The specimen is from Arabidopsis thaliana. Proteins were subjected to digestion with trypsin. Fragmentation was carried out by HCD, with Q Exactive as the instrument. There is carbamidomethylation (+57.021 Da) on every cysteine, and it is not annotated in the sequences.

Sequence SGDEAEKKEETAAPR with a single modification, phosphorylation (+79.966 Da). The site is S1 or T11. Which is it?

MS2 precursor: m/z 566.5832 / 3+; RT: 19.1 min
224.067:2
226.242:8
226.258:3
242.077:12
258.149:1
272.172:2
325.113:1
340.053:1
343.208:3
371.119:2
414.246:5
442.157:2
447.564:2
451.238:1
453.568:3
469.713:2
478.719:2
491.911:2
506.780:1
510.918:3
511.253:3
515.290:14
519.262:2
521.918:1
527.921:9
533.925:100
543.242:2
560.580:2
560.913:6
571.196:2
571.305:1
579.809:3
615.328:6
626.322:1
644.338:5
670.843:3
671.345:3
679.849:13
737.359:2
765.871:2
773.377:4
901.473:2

The signal assigned to y5 at 515.290, y11^2 at 615.328 and y12^2 at 679.849 is compatible with S1 and not with T11. The position is S1, as in S(ph)GDEAEKKEETAAPR.

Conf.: 99%
Fragment assignments:
m/z 272.172: y2
m/z 343.208: y3
m/z 414.246: y4
m/z 515.290: y5
m/z 258.149: y5^2
m/z 644.338: y6
m/z 773.377: y7
m/z 901.473: y8
m/z 451.238: y8^2
m/z 579.809: y10^2
m/z 615.328: y11^2
m/z 679.849: y12^2
m/z 453.568: y12^3
m/z 737.359: y13^2
m/z 491.911: y13^3
m/z 765.871: y14^2
m/z 510.918: y14^3
m/z 340.053: b3
m/z 626.322: y6-H2O
m/z 506.780: y9-NH3^2
m/z 670.843: y12-H2O^2
m/z 671.345: y12-NH3^2
m/z 242.077: b3-H3PO4
m/z 371.119: b4-H3PO4
m/z 442.157: b5-H3PO4
m/z 571.196: b6-H3PO4
m/z 478.719: b9-H3PO4^2
m/z 543.242: b10-H3PO4^2
m/z 533.925: precursor-H3PO4^3
m/z 560.580: precursor-H2O^3
m/z 560.913: precursor-NH3^3
m/z 511.253: y14^3+i